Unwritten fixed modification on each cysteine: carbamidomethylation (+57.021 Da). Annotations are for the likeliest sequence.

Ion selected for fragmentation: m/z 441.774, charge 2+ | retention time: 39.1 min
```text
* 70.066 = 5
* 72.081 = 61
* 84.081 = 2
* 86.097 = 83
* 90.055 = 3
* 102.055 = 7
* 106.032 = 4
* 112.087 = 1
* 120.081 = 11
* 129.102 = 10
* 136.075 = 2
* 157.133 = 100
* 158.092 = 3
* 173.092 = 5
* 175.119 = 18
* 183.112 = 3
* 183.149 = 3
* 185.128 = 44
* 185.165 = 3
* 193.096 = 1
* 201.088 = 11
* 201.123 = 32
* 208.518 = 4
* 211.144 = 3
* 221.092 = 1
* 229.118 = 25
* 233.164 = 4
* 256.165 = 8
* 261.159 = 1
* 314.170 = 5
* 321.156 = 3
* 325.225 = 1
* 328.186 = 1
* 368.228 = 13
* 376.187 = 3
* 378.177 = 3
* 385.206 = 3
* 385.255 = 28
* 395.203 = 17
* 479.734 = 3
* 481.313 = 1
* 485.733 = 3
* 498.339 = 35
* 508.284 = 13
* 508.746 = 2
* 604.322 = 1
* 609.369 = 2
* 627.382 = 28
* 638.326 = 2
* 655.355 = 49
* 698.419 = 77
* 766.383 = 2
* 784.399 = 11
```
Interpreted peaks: y1 175.119, y3 385.255, y4 498.339, y5 627.382, y6 698.419, b2 185.128, b3 256.165, b4 385.206, y1-NH3 158.092, y3-NH3 368.228, y4-NH3 481.313, y5-H2O 609.369, a2 157.133, internal AE-CO 173.092, internal LP-CO 183.149, internal AE 201.088, internal LP 211.144, internal LAE 314.170, Imm-P 70.066, Imm-L/I 86.097, Imm-E 102.055, Imm-R-NH3 112.087
Top hit: ALAELPIR
ID confidence: 99%
Elemental formula: C40H71N11O11; Calculated mass: 881.5335 Da; Measured neutral mass: 881.533 Da
Probably co-isolated: VEFLGYR (2+, m/z 442.24): b2 229.118, b3 376.187, y3 395.203, y4 508.284, y5 655.355, y6 784.399

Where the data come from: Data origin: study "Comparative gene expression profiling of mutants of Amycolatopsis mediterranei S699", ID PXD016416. Organism(s): Amycolatopsis mediterranei S699. Recorded for this sample: material: cells. Proteins were proteolysed with trypsin. Data were collected on Q Exactive.